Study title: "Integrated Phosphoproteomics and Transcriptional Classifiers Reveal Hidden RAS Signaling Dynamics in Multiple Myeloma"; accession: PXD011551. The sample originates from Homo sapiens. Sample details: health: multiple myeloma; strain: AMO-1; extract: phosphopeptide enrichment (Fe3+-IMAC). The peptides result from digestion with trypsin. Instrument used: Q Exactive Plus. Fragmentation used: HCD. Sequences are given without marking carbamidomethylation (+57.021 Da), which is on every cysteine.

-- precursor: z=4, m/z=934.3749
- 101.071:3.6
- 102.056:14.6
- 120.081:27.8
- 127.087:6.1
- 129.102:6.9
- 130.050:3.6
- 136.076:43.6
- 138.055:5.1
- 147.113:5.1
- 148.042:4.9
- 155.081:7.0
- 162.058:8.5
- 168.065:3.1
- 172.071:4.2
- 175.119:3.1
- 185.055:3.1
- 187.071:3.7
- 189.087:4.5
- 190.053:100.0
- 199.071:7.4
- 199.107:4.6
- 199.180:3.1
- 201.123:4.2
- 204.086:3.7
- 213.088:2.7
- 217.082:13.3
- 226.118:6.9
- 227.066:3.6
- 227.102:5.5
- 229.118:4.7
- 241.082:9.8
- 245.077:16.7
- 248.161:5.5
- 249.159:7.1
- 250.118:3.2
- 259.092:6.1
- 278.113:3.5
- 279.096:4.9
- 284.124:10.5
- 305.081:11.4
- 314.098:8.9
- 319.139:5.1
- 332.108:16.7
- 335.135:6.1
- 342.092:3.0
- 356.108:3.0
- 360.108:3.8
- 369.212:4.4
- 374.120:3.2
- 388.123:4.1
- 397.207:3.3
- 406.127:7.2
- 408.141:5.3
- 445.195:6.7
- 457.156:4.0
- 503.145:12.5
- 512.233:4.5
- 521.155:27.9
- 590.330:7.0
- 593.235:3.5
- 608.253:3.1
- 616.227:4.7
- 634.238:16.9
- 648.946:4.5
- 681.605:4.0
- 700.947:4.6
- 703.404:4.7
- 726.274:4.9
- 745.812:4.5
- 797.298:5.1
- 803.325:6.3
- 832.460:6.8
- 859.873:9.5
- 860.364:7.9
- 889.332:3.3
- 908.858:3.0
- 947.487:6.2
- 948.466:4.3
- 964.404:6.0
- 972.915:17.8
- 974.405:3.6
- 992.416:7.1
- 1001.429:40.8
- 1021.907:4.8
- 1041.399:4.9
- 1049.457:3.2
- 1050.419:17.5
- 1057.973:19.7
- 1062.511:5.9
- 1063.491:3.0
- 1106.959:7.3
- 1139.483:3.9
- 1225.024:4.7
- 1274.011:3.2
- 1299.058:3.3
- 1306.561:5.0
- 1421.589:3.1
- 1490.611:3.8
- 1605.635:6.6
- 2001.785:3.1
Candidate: (ac)-M(ox)DTDLYDEFGNYIGPELDS(ph)DEDDDELGRETK [very strong, 99%]
Molecular formula: C153H225N36O69PS; Calculated mass: 3733.4662 Da; Cleavages seen: 20 of 30; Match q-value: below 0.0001; Protein: 116 kDa U5 small nuclear ribonucleoprotein component (EFTUD2, Q15029); Protein positions: 1-31; Precursor neutral mass: 3733.470 Da
Fragment matches: 102.06: immonium E; 120.08: immonium F; 127.09: internal GP-CO; 129.10: y1-H2O; 136.08: immonium Y; 147.11: y1; 155.08: internal GP; 162.06: a1; 172.07: internal GN; 189.09: internal DT-CO; 190.05: b1; 199.07: internal DT-H2O; 199.11: internal PE-CO; 201.12: internal DL-CO; 217.08: internal DT; 227.07: internal DE-H2O; 227.10: internal PE; 229.12: internal DL; 241.08: b2-CH4SO; 245.08: internal DE; 248.16: y2; 250.12: internal NY-CO; 278.11: internal NY; 279.10: internal YD; 284.12: internal GPE; 305.08: b2; 314.10: internal DTD-H2O; 319.14: internal FGN; 332.11: internal DTD; 335.14: internal GNY; 388.12: b3-H2O; 397.21: internal IGPE; 406.13: b3; 408.14: internal YDE; 445.20: internal DTDL; 457.16: b4-CH4SO; 503.15: b4-H2O; 521.16: b4; 590.33: y5; 616.23: b5-H2O; 634.24: b5; 681.61: y17+++; 703.40: y6; 745.81: y13-H3PO4++; 797.30: b6; 803.33: y14-H3PO4++; 832.46: y7; 859.87: y15-H3PO4++; 908.86: y15++; 947.49: y8; 972.92: y17-H3PO4++; 1001.43: y18-H3PO4++; 1021.91: y17++; 1041.40: y18-H2O++; 1050.42: y18++; 1057.97: y19-H3PO4++; 1062.51: y9; 1106.96: y19++; 1139.48: y20-H3PO4++; 1225.02: y22-H3PO4++; 1274.01: y22++; 1306.56: y11; 1421.59: y12; 1490.61: y13-H3PO4; 1605.64: y14-H3PO4